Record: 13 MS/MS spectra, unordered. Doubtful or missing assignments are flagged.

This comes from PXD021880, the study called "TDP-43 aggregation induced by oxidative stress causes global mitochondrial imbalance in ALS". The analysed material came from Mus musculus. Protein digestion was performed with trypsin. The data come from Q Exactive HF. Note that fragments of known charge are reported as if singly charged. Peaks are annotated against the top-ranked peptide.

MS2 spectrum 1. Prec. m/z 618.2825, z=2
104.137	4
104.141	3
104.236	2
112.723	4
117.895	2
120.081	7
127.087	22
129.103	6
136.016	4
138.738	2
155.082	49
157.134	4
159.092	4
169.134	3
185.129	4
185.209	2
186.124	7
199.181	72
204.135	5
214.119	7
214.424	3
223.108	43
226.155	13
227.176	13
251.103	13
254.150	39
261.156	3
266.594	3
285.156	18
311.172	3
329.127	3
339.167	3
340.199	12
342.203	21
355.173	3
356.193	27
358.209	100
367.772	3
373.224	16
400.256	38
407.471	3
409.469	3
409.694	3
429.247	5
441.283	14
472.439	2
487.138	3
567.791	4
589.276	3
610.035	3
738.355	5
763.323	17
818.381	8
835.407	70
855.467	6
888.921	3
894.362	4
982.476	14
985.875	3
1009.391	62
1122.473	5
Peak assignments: 204.135 (y2) | 261.156 (y3) | 358.209 (y4) | 429.247 (y5) | 589.276 (y6) | 763.323 (y7) | 894.362 (y8) | 1009.391 (y9) | 1122.473 (y10) | 227.176 (b2) | 342.203 (b3) | 129.103 (y1-18) | 186.124 (y2-18) | 340.199 (y4-18) | 199.181 (a2) | 329.127 (C(+57.02)AP internal)
Proposed peptides:
1. ILDMC(+71.04)C(+57.02)APGGK (probable)
Modified residues: propionamide on C5 and carbamidomethylation on C6 | Protein's organism: Mus musculus | Observed mass: 1234.550 Da | Order taken from the database: G10-K11

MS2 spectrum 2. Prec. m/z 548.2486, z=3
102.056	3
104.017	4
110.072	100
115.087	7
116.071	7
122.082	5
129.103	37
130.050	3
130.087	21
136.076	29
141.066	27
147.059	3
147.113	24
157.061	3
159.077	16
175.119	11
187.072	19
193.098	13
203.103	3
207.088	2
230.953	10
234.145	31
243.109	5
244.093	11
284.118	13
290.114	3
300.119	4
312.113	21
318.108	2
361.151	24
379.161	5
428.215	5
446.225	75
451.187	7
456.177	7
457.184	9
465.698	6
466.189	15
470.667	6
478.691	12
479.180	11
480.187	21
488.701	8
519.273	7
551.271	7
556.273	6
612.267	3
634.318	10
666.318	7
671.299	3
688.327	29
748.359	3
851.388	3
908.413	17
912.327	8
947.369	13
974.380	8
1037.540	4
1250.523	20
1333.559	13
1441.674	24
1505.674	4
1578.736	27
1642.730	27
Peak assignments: 147.113 (y1) | 551.271 (y9^2+) | 666.318 (y11^2+) | 1505.674 (y12) | 312.113 (b2) | 1250.523 (b10) | 129.103 (y1-18) | 130.087 (y1-17) | 1037.540 (y9-64) | 519.273 (y9-64^2+) | 634.318 (y11-64^2+) | 1441.674 (y12-64) | 1333.559 (b11-64) | 284.118 (a2) | 1642.730 (prec) | 102.056 (imm. E) | 110.072 (imm. H)
Proposed peptides:
1. HC(+71.04)TEPDRPNEM(+15.99)VK (outside chance)
Observed mass: 1641.724 Da

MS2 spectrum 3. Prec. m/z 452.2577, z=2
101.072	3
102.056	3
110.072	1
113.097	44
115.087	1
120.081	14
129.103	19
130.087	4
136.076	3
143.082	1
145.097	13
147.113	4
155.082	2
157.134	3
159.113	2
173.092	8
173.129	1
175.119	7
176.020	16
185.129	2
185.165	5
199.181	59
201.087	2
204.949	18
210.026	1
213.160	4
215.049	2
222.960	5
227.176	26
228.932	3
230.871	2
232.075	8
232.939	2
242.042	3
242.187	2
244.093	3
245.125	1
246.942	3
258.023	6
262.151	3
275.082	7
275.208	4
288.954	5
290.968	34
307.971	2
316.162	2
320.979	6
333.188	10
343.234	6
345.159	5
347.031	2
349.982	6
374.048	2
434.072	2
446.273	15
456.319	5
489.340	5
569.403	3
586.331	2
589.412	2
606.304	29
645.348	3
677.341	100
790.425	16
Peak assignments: 175.119 (y1) | 262.151 (y2) | 333.188 (y3) | 446.273 (y4) | 606.304 (y5) | 677.341 (y6) | 790.425 (y7) | 227.176 (b2) | 245.125 (y2-17) | 316.162 (y3-17) | 199.181 (a2) | 157.134 (LA-28 internal) | 185.129 (LA internal) | 232.075 (AC(+57.02) internal) | 345.159 (LAC(+57.02) internal)
Proposed peptides:
1. LLAC(+57.02)IASR (probable)
Modified residues: carbamidomethylation on C4 | Observed mass: 902.501 Da | Order taken from the database: none

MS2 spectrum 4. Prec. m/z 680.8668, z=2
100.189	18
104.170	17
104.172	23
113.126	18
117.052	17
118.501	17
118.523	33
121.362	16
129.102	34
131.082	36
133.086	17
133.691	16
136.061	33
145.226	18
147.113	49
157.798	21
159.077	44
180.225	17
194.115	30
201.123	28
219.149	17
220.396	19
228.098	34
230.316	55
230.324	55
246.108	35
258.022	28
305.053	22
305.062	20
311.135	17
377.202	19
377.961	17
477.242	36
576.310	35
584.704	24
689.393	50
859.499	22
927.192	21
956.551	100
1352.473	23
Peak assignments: 477.242 (y4) | 576.310 (y5) | 689.393 (y6) | 859.499 (y8) | 956.551 (y9) | 159.077 (b2) | 246.108 (b3) | 228.098 (b3-18) | 131.082 (a2)
Proposed peptides:
1. SASTGPGIIVSTNR via the M+1 peak (secure)
Modified residues: none | Protein's organism: Mus musculus | Observed mass: 1359.719 Da (M+1 peak) | Order taken from the database: S1-A2, T4-G5, G7-I8, S11-R14

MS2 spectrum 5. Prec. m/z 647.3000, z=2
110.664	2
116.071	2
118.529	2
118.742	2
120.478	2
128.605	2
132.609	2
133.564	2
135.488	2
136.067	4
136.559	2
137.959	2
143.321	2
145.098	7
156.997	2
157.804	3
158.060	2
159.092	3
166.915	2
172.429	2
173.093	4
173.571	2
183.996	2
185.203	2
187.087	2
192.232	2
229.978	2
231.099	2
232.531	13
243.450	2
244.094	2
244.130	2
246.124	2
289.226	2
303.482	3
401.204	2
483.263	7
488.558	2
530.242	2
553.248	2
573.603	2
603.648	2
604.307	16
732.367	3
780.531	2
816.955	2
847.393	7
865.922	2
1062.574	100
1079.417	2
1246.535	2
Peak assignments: 604.307 (y6) | 732.367 (y7) | 847.393 (y8) | 173.093 (b2) | 145.098 (a2) | 159.092 (imm. W)
Proposed peptides:
1. TASWDQPSTSGR via the M+1 peak (favoured)
Observed mass: 1292.585 Da (M+1 peak)

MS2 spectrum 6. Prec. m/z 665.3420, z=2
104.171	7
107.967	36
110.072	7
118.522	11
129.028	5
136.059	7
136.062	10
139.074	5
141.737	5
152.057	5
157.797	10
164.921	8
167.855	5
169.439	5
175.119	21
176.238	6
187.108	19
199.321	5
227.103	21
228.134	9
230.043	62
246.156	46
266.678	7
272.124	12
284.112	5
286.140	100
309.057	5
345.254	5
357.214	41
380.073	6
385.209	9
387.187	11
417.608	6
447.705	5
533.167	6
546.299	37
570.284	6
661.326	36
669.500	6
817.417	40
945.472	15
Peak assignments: 175.119 (y1) | 546.299 (y4) | 661.326 (y5) | 817.417 (y7) | 945.472 (y8) | 286.140 (b3) | 385.209 (b4) | 570.284 (b6) | 357.214 (a4) | 272.124 (GDV internal)
Proposed peptides:
1. LGDVQGVN(+0.98)NKER (probable)
Modified residues: deamidation on N8 | Observed mass: 1328.669 Da | Order taken from the database: L1-D3, N9-E11

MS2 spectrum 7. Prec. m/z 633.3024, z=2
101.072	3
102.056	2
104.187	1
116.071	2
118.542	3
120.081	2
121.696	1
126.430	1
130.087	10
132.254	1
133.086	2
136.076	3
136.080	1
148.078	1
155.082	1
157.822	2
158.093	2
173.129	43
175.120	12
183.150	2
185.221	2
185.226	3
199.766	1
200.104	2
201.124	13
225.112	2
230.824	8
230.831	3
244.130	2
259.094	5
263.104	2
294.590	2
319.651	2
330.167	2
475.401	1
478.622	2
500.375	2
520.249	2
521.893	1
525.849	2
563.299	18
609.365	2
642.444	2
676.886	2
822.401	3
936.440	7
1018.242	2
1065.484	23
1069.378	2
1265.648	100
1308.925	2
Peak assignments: 175.120 (y1) | 563.299 (y4) | 822.401 (y6) | 936.440 (y7) | 1065.484 (y8) | 201.124 (b2) | 330.167 (b3) | 158.093 (y1-17) | 173.129 (a2) | 102.056 (imm. E)
Proposed peptides:
1. TVENC(+57.02)VC(+71.04)TLR (favoured)
Observed mass: 1264.590 Da

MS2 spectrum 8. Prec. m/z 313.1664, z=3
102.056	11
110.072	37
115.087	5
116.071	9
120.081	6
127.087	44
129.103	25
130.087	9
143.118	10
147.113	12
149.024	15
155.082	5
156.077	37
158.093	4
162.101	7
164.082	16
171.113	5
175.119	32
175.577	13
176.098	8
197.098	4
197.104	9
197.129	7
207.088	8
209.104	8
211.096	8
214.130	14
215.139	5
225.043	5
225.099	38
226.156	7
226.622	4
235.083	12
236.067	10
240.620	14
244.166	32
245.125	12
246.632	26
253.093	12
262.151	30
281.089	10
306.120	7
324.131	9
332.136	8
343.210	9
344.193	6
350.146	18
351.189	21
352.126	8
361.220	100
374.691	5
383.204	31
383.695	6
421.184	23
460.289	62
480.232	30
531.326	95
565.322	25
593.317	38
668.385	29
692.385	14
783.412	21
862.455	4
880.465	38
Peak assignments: 175.119 (y1) | 262.151 (y2) | 361.220 (y3) | 460.289 (y4) | 531.326 (y5) | 668.385 (y6) | 783.412 (y7) | 880.465 (y8) | 155.082 (b2) | 158.093 (y1-17) | 245.125 (y2-17) | 343.210 (y3-18) | 344.193 (y3-17) | 383.204 (y7-18^2+) | 383.695 (y7-17^2+) | 862.455 (y8-18) | 127.087 (a2) | 143.118 (AV-28 internal) | 171.113 (AV internal) | 209.104 (HA internal) | 225.099 (N(+0.98)H-28 internal) | 253.093 (N(+0.98)H internal) | 324.131 (N(+0.98)HA internal) | 350.146 (PN(+0.98)H internal) | 421.184 (PN(+0.98)HA internal) | 110.072 (imm. H)
Proposed peptides:
1. GPN(+0.98)HAVVSR (secure)
Modified residues: deamidation on N3 | Protein's organism: Bos taurus | Observed mass: 936.477 Da | Order taken from the database: none

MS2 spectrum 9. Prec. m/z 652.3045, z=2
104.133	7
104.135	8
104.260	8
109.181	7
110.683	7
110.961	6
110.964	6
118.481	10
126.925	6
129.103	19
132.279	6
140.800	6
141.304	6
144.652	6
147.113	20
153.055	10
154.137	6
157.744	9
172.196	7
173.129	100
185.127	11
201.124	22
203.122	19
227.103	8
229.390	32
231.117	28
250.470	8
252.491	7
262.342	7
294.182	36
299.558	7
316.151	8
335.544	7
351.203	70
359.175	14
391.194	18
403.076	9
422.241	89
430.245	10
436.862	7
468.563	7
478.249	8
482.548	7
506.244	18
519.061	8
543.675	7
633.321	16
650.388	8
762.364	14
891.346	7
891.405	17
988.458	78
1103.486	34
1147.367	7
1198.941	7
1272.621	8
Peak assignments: 391.194 (y3) | 633.321 (y5) | 762.364 (y6) | 891.405 (y7) | 988.458 (y8) | 1103.486 (y9) | 201.124 (b2) | 316.151 (b3) | 173.129 (a2)
Proposed peptides:
1. SIDPEEVE(+14.02)SRE (probable)
Modified residues: methylation on E8 | Observed mass: 1302.594 Da | Order taken from the database: S1-I2, V7-E8, S9-E11

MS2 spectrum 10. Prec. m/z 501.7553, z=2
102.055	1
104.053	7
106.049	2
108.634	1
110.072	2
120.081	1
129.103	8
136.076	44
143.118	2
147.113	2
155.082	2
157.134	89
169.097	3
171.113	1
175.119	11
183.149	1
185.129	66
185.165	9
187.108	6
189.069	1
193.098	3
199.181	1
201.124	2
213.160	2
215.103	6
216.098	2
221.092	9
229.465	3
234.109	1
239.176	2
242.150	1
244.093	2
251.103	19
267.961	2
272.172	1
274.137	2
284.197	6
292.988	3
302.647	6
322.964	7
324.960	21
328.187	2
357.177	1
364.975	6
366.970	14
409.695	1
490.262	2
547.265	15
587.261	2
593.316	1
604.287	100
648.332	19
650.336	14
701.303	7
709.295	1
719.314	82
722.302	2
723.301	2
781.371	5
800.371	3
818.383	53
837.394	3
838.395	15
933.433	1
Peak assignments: 175.119 (y1) | 547.265 (y4) | 274.137 (y4^2+) | 604.287 (y5) | 302.647 (y5^2+) | 719.314 (y6) | 818.383 (y7) | 409.695 (y7^2+) | 185.129 (b2) | 284.197 (b3) | 587.261 (y5-17) | 701.303 (y6-18) | 800.371 (y7-18) | 157.134 (a2) | 155.082 (GP internal) | 185.165 (LV-28 internal) | 187.108 (VD-28 internal) | 213.160 (LV internal) | 215.103 (VD internal) | 328.187 (LVD internal)
Proposed peptides:
1. ALVDGPC(+71.04)TR (favoured)
Observed mass: 1001.496 Da

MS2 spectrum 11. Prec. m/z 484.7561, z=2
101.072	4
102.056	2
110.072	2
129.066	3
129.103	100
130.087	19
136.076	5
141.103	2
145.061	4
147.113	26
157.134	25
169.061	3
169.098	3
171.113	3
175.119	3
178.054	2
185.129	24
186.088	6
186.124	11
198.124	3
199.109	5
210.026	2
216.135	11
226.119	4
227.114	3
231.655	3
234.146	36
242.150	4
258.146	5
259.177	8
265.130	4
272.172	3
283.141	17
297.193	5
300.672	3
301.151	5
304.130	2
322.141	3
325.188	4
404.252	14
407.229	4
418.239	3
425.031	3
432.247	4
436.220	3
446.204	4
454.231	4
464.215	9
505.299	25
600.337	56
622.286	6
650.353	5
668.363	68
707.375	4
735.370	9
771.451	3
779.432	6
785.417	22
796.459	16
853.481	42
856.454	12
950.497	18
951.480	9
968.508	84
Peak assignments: 147.113 (y1) | 234.146 (y2) | 404.252 (y4) | 505.299 (y5) | 668.363 (y6) | 796.459 (y7) | 853.481 (y8) | 301.151 (b3) | 464.215 (b4) | 622.286 (b6) | 735.370 (b7) | 129.103 (y1-18) | 130.087 (y1-17) | 216.135 (y2-18) | 650.353 (y6-18) | 779.432 (y7-17) | 418.239 (y8-18^2+) | 283.141 (b3-18) | 446.204 (b4-18) | 145.061 (a2) | 436.220 (a4) | 707.375 (a7) | 968.508 (prec) | 171.113 (GL internal) | 186.124 (GK internal) | 258.146 (GLS internal) | 304.130 (YTG-18 internal) | 322.141 (YTG internal) | 136.076 (imm. Y)
Proposed peptides:
1. N(+0.98)GKYTGLSK (secure)
Modified residues: deamidation on N1 | Observed mass: 967.498 Da | Order taken from the database: none

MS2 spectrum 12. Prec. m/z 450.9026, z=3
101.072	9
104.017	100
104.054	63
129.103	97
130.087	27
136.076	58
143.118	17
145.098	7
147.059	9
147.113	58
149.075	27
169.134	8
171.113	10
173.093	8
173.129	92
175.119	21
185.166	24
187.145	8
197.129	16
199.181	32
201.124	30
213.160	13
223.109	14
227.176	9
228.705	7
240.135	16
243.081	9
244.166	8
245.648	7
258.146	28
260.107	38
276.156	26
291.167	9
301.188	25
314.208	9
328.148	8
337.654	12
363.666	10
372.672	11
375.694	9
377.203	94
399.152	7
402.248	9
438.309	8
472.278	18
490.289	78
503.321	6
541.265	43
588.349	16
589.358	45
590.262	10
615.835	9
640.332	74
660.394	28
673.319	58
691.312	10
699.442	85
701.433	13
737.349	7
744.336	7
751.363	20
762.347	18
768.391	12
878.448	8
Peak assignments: 147.113 (y1) | 276.156 (y2) | 377.203 (y3) | 490.289 (y4) | 245.648 (y4^2+) | 589.358 (y5) | 660.394 (y6) | 590.262 (b5) | 691.312 (b6) | 762.347 (b7) | 129.103 (y1-18) | 130.087 (y1-17) | 258.146 (y2-18) | 472.278 (y4-18) | 744.336 (b7-18) | 372.672 (b7-18^2+) | 314.208 (VLT internal)
Proposed peptides:
1. C(+57.02)E(+14.02)KGTTAVLTEK (uncertain)
2. C(+57.02)EK(+14.02)GTTAVLTEK (outside chance)
Localization is not certain.
Protein's organism: Mus musculus | Observed mass: 1349.686 Da

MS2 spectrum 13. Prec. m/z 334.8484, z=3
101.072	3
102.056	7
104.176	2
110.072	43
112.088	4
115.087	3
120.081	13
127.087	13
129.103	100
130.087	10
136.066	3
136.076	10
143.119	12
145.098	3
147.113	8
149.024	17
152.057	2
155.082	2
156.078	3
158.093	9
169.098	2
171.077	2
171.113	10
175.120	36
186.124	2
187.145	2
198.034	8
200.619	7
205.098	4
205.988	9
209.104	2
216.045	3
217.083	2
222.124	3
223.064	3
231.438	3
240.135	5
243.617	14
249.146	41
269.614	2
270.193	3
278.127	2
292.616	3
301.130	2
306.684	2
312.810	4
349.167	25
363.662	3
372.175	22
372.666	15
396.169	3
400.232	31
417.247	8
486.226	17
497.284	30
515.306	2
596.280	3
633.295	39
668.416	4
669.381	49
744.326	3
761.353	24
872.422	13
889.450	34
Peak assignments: 175.120 (y1) | 349.167 (y2) | 486.226 (y3) | 243.617 (y3^2+) | 633.295 (y4) | 761.353 (y5) | 889.450 (y6) | 158.093 (y1-17) | 744.326 (y5-17) | 372.666 (y5-17^2+) | 872.422 (y6-17) | 101.072 (imm. Q) | 110.072 (imm. H) | 112.088 (imm. R-17) | 120.081 (imm. F)
Proposed peptides:
1. LKQFHC(+71.04)R (favoured)
Observed mass: 1001.523 Da